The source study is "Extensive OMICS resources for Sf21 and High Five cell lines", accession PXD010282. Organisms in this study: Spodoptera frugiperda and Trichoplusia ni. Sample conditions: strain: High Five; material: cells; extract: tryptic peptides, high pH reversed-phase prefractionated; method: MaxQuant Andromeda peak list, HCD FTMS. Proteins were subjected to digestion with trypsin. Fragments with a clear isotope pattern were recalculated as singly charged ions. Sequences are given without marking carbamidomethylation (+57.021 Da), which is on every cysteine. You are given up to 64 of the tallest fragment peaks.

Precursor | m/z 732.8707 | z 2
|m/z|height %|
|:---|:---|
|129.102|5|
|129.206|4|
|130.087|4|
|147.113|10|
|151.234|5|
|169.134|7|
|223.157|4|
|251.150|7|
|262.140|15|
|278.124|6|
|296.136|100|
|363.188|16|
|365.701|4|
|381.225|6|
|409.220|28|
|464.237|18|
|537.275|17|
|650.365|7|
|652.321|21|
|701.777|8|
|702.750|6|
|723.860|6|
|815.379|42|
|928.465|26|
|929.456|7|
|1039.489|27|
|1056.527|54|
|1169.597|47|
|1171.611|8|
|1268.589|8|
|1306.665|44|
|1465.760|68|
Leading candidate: TGHLQLYSTTTDK (confident)
Modifications: none
Intensity explained: 80%
Protein: WD repeat-containing protein 75 (LOC113498556, A0A7E5W192)
Observed mass: 1463.727 Da
Order taken from the database: T1-G2, S8-T9
Peak labels: {"129.10": "y1-H2O", "130.09": "y1-NH3", "147.11": "y1", "223.16": "internal HL-CO", "251.15": "internal HL", "262.14": "y2", "278.12": "b3-H2O", "296.14": "b3", "363.19": "y3", "381.23": "a4", "409.22": "b4", "464.24": "y4", "537.28": "b5", "650.37": "b6", "652.32": "y6", "723.86": "p-H2O^2", "815.38": "y7", "928.47": "y8", "1039.49": "y9-NH3", "1056.53": "y9", "1169.60": "y10", "1306.67": "y11"}